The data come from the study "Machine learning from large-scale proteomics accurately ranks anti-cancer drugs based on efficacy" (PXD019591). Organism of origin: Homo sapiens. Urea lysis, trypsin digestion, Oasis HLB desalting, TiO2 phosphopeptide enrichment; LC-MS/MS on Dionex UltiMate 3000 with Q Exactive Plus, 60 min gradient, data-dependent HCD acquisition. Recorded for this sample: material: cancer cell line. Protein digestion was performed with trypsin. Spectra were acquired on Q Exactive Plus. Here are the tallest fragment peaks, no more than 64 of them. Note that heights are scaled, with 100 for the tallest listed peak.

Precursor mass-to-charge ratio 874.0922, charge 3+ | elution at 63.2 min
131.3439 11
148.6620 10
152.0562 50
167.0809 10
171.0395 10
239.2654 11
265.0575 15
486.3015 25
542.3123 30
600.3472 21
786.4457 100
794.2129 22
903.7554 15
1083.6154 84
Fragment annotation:
- y7, 786.4457
- y10, 1083.6154
- y10^2, 542.3123
- y4, 486.3015
- y5, 600.3472
- b2, 265.0575
- b2-H3PO4, 167.0809
Candidate peptides: {"S(+79.97)PFSAVGESNLPSPSPTVSVNPLTR": "low, 55%", "something unlisted": "low, 45%"}